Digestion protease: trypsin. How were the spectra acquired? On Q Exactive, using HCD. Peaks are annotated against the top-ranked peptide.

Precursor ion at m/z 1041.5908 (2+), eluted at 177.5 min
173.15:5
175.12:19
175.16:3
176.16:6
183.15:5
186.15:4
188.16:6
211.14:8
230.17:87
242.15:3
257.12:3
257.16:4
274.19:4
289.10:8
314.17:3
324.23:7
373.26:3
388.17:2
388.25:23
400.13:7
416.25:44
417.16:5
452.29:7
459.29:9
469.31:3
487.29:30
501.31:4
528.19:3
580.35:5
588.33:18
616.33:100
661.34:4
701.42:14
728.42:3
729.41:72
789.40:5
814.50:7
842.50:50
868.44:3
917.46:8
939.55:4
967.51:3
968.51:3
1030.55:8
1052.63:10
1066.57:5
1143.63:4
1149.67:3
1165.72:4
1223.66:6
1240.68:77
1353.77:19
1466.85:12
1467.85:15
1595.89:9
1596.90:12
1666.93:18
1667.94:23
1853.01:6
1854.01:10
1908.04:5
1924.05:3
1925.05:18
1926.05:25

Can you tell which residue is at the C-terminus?
Arginine, R.

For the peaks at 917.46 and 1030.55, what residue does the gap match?
Peak-to-peak difference 113.09; matches leucine or isoleucine (L/I), residue mass 113.08.

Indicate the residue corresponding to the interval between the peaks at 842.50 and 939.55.
Spacing 97.05 -> proline (P), residue mass 97.05.

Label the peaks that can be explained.
- 175.12: y1
- 183.15: internal LP-CO
- 211.14: internal LP
- 230.17: intact tag
- 242.15: internal LQ
- 257.12: internal QQ
- 257.16: y2-NH3
- 274.19: y2
- 289.10: internal QC[+57.0215]
- 314.17: internal AEL
- 324.23: internal LLP
- 373.26: y3
- 388.17: internal C[+57.0215]QV
- 388.25: a1
- 416.25: b1
- 417.16: internal QQC[+57.0215]
- 452.29: internal PLLQ
- 459.29: a2
- 487.29: b2
- 501.31: y4
- 580.35: internal PLLQQ
- 588.33: a3
- 616.33: b3
- 661.34: y5
- 701.42: a4
- 729.41: b4
- 789.40: y6
- 814.50: a5
- 842.50: b5
- 917.46: y7
- 939.55: b6
- 1030.55: y8
- 1052.63: b7
- 1143.63: y9
- 1165.72: b8
- 1223.66: y10-NH3
- 1240.68: y10
- 1353.77: y11
- 1466.85: y12
- 1467.85: y12 M+1
- 1595.89: y13
- 1596.90: y13 M+1
- 1666.93: y14
- 1667.94: y14 M+1

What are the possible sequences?
[+229.1629]-WAELLPLLQQC[+57.0215]QVVR
ID confidence: 0.99

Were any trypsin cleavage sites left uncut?
Missed sites: 0.

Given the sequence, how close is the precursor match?
Computed m/z 1041.5902, giving +0.6 ppm error.

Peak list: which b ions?
b1, b2, b3, b4, b5, b6, b7 and b8.